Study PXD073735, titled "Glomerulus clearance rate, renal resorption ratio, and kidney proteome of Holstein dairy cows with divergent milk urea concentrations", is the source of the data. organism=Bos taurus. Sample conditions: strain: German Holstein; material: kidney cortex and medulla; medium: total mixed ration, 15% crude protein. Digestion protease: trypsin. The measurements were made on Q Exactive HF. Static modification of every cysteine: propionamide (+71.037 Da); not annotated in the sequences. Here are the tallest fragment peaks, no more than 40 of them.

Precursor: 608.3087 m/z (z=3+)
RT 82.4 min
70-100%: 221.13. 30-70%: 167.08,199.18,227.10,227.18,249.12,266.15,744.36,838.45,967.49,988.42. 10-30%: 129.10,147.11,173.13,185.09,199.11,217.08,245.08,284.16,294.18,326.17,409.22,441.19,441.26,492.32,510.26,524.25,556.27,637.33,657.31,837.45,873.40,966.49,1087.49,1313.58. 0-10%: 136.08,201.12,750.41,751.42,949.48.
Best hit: ILPSVPEVDESTDFFK
Match probability: 0.99
Elemental formula: C84H127N17O28; Precursor error: +0.3 ppm; Protein match: 10-formyltetrahydrofolate dehydrogenase (ALDH1L1, E1BMG9); Species: Bos taurus; Observed mass: 1821.904 Da; Order taken from the database: P3-V5, P6-E7, S11-T12
Explained peaks: y3++ at 221.13, a2 at 199.18, int(PSV-H2O) at 266.15, y6 at 744.36, int(PS-H2O) at 167.08, int(PE) at 227.10, b2 at 227.18, y8 at 988.42, int(PS) at 185.09, y11 at 1313.58, int(PSV) at 284.16, y2 at 294.18, y7 at 873.40, int(PSVPE) at 510.26, y1 at 147.11, int(VPE) at 326.17, int(DE) at 245.08, int(ES) at 217.08, y4 at 556.27, y9 at 1087.49, y1-H2O at 129.10, b5-H2O at 492.32, int(PE-CO) at 199.11
Probable second peptide in the scan: TFESLLDFSR/2 at m/z 607.81, with b2 at 249.12, y3 at 409.22, y4 at 524.25, y5 at 637.33, y6 at 750.41, y8 at 966.49